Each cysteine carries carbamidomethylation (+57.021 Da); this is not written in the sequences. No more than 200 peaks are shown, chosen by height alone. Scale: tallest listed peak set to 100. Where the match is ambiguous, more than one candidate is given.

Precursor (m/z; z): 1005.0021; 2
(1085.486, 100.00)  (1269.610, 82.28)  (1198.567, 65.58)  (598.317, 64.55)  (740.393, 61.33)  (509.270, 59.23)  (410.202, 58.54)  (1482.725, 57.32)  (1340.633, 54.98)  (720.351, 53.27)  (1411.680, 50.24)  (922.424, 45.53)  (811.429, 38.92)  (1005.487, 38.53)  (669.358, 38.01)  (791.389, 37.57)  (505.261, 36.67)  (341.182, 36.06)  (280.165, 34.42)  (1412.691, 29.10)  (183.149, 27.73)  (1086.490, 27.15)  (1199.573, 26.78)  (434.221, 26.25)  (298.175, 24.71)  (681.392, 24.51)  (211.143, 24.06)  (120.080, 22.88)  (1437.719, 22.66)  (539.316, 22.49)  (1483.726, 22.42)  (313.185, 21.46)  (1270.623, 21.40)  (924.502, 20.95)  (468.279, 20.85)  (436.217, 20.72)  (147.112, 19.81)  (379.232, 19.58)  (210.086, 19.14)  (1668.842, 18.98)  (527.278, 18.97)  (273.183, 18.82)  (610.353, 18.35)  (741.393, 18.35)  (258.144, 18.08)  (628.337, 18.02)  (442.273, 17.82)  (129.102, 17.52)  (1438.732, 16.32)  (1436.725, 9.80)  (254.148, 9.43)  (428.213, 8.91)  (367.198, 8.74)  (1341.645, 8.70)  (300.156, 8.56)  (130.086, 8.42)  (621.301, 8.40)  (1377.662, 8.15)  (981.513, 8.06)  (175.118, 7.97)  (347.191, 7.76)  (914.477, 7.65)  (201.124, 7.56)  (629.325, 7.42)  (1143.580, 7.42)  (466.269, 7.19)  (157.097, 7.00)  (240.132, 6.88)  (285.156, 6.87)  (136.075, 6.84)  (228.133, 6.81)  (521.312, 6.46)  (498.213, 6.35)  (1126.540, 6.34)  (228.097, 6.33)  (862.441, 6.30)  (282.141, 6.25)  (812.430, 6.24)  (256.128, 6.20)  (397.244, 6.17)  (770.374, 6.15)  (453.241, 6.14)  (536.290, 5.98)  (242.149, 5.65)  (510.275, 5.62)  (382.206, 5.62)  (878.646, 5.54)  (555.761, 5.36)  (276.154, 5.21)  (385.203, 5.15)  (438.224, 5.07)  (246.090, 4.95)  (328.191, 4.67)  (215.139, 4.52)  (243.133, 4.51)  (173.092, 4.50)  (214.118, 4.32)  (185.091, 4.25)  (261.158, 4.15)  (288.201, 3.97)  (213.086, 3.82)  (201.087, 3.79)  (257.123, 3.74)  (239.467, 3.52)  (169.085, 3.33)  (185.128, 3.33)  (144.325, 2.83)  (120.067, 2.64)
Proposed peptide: [Carbamyl]-SPISVAAAAIYMASQASAEK
Estimated probability: 99%
Error: -1.9 ppm
Share of listed intensity explained: 76%
Source protein: Transcription initiation factor IIB (GTF2B, Q00403)
Protein positions: 249-268
Taxon: Homo sapiens
Measured neutral mass: 2007.990 Da
Assigned peaks: y1 = 147.112, y2 = 276.154, y3 = 347.191, y4 = 434.221, y5 = 505.261, y7 = 720.351, y8 = 791.389, y9 = 922.424, y10 = 1085.486, y11 = 1198.567, y12 = 1269.610, y13 = 1340.633, y14 = 1411.680, y15 = 1482.725, y17 = 1668.842, b2 = 228.097, b3 = 341.182, b4 = 428.213, b5 = 527.278, b6 = 598.317, b7 = 669.358, b8 = 740.393, b9 = 811.429, b10 = 924.502, y1-H2O = 129.102, y1-NH3 = 130.086, y2-H2O = 258.144, b2-H2O = 210.086, b4-H2O = 410.202, b5-H2O = 509.270, a3 = 313.185, int(AE-CO) = 173.092, int(PI-CO) = 183.149, int(AI) = 185.128, int(AE) = 201.087, int(IS) = 201.124, int(PI) = 211.143, int(AAA) = 214.118, int(VAA) = 242.149, int(PIS-H2O) = 280.165, int(AAAA) = 285.156, int(PIS) = 298.175, int(PISV) = 397.244, int(PISVA) = 468.279, int(PISVAA) = 539.316, immonium Y = 136.075, b5-H2O+i = 510.275, b8+i = 741.393, b9+i = 812.430, y10+i = 1086.490, y11+i = 1199.573, y12+i = 1270.623, y13+i = 1341.645, y14+i = 1412.691, y15+i = 1483.726

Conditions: Sample species: Homo sapiens. Sample details: run type: fraction series; strain: HEK293; material: cells; dose: 1 mg peptide; fraction: 01. Digestion of the proteins employed trypsin. For these spectra the fragmentation method was HCD.